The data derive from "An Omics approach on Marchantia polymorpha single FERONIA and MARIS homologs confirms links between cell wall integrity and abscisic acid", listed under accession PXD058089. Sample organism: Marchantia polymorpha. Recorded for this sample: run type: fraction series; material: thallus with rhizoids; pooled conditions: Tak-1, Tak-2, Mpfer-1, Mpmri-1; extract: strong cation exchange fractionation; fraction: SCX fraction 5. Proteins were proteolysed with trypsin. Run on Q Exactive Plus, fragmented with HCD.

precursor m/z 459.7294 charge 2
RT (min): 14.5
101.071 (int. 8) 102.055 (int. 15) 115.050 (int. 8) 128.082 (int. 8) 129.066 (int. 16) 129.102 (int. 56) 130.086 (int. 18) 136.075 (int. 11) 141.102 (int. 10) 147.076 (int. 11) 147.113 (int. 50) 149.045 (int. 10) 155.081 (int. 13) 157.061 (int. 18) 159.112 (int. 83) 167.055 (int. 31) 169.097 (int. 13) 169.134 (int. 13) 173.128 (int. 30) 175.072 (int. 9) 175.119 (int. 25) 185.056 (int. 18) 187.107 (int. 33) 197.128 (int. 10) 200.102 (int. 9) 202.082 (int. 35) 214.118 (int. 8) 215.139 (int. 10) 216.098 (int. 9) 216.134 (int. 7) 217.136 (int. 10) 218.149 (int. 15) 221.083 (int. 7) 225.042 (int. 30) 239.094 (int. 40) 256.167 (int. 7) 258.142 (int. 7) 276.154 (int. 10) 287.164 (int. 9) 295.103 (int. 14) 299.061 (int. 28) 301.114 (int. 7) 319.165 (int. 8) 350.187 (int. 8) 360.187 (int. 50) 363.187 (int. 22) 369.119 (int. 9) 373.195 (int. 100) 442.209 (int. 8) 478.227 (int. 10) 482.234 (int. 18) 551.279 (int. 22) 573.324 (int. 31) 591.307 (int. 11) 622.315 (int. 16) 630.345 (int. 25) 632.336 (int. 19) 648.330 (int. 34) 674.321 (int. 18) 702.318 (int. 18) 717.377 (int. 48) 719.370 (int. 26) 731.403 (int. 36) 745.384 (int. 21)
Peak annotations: 147.113 (y1), 276.154 (y2), 363.187 (y3), 573.324 (y5), 287.164 (y5²⁺), 630.345 (y6), 717.377 (y7), 202.082 (b2), 129.102 (y1-H2O), 130.086 (y1-NH3), 258.142 (y2-H2O), 350.187 (y7-H2O²⁺), 185.056 (b2-NH3), 102.055 (immonium E)
Candidates:
* SNSGPLSEK: 99%
Modified residues: none | Calculated monoisotopic mass: 917.4454 Da | Intensity explained: 26% | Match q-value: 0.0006 | From protein: Uncharacterized protein (AXG93_4461s1260, A0A176WPW2) | Position in protein: 499-507 | Order taken from the database: S1-N2, P5-L6